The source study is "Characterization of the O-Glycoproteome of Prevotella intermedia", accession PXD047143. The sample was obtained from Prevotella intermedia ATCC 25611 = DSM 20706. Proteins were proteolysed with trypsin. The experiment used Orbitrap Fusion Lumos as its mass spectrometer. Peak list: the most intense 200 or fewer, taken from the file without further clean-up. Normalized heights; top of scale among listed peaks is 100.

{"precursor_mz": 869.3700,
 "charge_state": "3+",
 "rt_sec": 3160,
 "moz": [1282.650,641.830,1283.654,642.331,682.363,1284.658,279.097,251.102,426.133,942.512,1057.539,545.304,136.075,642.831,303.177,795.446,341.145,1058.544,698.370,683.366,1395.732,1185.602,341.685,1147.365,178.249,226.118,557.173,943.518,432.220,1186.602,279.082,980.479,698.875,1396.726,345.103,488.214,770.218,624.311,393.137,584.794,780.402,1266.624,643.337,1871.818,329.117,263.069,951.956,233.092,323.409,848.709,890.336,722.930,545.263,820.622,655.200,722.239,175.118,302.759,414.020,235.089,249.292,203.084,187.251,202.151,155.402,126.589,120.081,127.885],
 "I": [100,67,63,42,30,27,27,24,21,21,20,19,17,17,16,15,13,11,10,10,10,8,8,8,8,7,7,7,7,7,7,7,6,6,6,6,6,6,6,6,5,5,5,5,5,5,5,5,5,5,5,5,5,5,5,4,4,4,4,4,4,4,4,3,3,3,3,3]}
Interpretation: DYM(+15.99)MM(+15.99)DNDYLPQDFLHLEQR, fairly confident, 90%
Calculated mass: 2605.0923 Da
Error: -1.6 ppm
Matched intensity: 85%
Bonds covered: 15 of 19
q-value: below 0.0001
Measured neutral mass: 2605.088 Da
Residues whose order the peaks leave open: D1-Y2, D6-Y9
Ion assignments: 120.081 immonium F, 136.075 immonium Y, 175.118 y1, 226.118 int(PQ), 251.102 a2, 263.069 int(M(+15.99)D), 279.082 int(M(+15.99)M), 279.097 b2, 303.177 y2, 341.145 int(PQD), 341.685 y5(2+), 345.103 int(DND), 393.137 int(NDY), 426.133 b3, 432.220 y3, 488.214 int(PQDF), 545.304 y4, 557.173 b4, 584.794 y9-NH3(2+), 641.830 y10(2+), 642.331 y10(2+) M+1, 642.831 y10(2+) M+2, 643.337 y10(2+) M+3, 682.363 y5, 683.366 y5 M+1, 698.370 y11(2+), 698.875 y11(2+) M+1, 795.446 y6, 942.512 y7, 943.518 y7 M+1, 951.956 y15(2+), 1057.539 y8, 1058.544 y8 M+1, 1147.365 b9-CH4SO, 1185.602 y9, 1186.602 y9 M+1, 1282.650 y10, 1283.654 y10 M+1, 1284.658 y10 M+2, 1395.732 y11, 1396.726 y11 M+1